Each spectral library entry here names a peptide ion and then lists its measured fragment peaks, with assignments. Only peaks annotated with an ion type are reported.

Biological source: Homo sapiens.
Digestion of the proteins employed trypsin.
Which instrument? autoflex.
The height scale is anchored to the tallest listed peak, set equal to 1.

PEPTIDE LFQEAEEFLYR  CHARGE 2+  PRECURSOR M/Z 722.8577
* 233.162 -> 0.239 [a2]
* 261.158 -> 0.173 [b2]
* 389.215 -> 0.207 [b3]
* 451.264 -> 0.364 [y3]
* 583.774 -> 0.375 [y9-H2O++]
* 592.778 -> 0.267 [y9++]
* 598.328 -> 0.382 [y4]
* 727.375 -> 0.493 [y5]
* 856.417 -> 0.867 [y6]
* 927.455 -> 1.000 [y7]
* 1056.490 -> 0.838 [y8]
* 1184.546 -> 0.343 [y9]
Reliability: 99%

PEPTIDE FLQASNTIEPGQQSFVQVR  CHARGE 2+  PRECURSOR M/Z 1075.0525
* 402.251 -> 0.158 [y3]
* 460.255 -> 0.193 [b4]
* 547.287 -> 0.180 [b5]
* 644.300 -> 0.108 [b6-NH3]
* 661.337 -> 0.110 [b6]
* 735.406 -> 0.165 [y6]
* 762.378 -> 0.476 [b7]
* 858.429 -> 0.105 [b8-NH3]
* 863.468 -> 0.166 [y7]
* 875.455 -> 0.419 [b8]
* 944.980 -> 0.175 [y17++]
* 986.490 -> 0.243 [b9-H2O]
* 1004.505 -> 0.924 [b9]
* 1048.543 -> 0.181 [y9]
* 1066.053 -> 0.259 [p-H2O++]
* 1145.607 -> 0.880 [y10]
* 1146.613 -> 1.000 [y10 iso1]
* 1274.663 -> 0.263 [y11]
Reliability: 99%

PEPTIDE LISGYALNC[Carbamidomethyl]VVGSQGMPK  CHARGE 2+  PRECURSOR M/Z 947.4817
* 244.164 -> 0.356 [y2]
* 308.122 -> 0.160 [internal SGY]
* 432.235 -> 0.177 [y4]
* 534.293 -> 0.130 [b5]
* 560.282 -> 0.192 [y5]
* 577.331 -> 0.194 [a6]
* 587.316 -> 0.134 [b6-H2O]
* 605.327 -> 0.397 [b6]
* 704.340 -> 1.000 [y7]
* 718.410 -> 0.290 [b7]
* 803.405 -> 0.570 [y8]
* 832.459 -> 0.146 [b8]
* 834.395 -> 0.383 [y16++]
* 834.899 -> 0.432 [y16++ iso1]
* 902.481 -> 0.310 [y9]
* 938.969 -> 0.194 [p-NH3++]
* 1062.501 -> 0.193 [y10]
* 1176.543 -> 0.547 [y11]
* 1289.623 -> 0.182 [y12]
Reliability: 99%